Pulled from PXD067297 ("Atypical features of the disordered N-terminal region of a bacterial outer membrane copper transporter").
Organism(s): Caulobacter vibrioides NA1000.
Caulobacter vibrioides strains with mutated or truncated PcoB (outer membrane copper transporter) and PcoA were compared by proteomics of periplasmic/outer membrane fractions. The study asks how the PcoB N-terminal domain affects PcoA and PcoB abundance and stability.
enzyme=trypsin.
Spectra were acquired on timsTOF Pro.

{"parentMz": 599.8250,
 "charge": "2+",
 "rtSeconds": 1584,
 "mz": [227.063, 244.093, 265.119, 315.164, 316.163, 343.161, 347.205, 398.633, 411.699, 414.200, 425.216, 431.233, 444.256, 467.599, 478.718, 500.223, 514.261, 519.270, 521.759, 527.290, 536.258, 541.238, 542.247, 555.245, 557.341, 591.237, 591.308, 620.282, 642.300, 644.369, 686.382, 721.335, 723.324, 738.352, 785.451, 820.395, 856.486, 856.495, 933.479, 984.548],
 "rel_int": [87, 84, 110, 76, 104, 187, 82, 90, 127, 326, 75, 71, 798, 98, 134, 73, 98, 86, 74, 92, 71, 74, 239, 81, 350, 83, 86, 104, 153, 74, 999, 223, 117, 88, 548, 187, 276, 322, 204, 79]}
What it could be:
- VDQAVEIPTAR - confident
Molecular formula: C51H87N15O18
Calculated mass: 1197.6354 Da
Error: +0.1 ppm
Source protein: DegQ-family trypsin-like serine prototease (CCNA_00738, A0A0H3C5F5)
Protein positions: 142-152
Residues the ladder does not order: V1-D2, T9-R11
Peaks accounted for:
347.205  y3
444.256  y4
557.341  y5
686.382  y6
785.451  y7
856.486  y8
984.548  y9
343.161  b3
414.200  b4
315.164  a3
591.308  parent-NH3++
244.093  int DQ